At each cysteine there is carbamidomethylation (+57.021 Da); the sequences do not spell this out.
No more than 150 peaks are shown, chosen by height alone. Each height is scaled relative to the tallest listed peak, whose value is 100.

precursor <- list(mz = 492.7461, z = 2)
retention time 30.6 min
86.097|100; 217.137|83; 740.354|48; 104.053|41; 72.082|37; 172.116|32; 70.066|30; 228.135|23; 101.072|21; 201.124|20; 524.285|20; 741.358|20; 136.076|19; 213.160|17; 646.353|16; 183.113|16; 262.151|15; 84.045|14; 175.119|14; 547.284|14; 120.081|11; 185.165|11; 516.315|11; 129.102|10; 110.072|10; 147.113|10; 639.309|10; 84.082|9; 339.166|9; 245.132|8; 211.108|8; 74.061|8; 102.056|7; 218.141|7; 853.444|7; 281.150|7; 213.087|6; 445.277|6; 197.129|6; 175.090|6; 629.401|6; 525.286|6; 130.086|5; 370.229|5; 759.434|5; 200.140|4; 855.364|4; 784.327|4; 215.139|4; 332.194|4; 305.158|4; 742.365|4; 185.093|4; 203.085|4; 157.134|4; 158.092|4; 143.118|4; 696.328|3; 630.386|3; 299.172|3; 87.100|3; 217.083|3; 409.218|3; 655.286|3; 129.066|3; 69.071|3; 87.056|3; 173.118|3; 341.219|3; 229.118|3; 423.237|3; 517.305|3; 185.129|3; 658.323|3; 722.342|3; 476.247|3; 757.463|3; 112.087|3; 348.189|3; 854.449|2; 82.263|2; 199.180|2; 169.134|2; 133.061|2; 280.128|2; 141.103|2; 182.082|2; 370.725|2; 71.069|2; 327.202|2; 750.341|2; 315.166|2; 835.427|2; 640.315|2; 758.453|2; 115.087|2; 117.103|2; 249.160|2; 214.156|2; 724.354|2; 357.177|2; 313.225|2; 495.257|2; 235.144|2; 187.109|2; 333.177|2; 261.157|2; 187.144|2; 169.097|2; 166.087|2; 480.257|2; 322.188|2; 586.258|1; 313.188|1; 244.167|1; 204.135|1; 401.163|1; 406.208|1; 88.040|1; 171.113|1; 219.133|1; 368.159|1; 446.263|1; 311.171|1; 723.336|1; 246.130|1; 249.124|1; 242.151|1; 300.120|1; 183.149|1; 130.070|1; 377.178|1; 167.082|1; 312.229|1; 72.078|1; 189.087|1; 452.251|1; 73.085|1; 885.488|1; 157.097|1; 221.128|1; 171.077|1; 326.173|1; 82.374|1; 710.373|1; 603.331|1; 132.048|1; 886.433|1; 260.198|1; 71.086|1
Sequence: MITDTTFR
Reliability: 99%
Chemical formula: C42H69N11O14S
Theoretical neutral mass: 983.4746 Da
Error: +3.1 ppm
Explained peaks: 74.061 -> Imm-T; 86.097 -> Imm-L/I; 87.100 -> Imm-L/I 13C; 88.040 -> Imm-D; 104.053 -> Imm-M; 112.087 -> Imm-R-NH3; 120.081 -> Imm-F; 158.092 -> y1-NH3; 175.119 -> y1; 217.137 -> a2; 218.141 -> a2 13C; 245.132 -> b2; 305.158 -> y2-NH3; 322.188 -> y2; 406.208 -> y3-NH3; 423.237 -> y3; 524.285 -> y4; 525.286 -> y4 13C; 639.309 -> y5; 640.315 -> y5 13C; 722.342 -> y6-H2O; 723.336 -> y6-NH3; 740.354 -> y6; 741.358 -> y6 13C; 742.365 -> y6 13C2; 835.427 -> y7-H2O; 853.444 -> y7; 854.449 -> y7 13C

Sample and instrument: Cleaved with trypsin. Peptides were fragmented with HCD.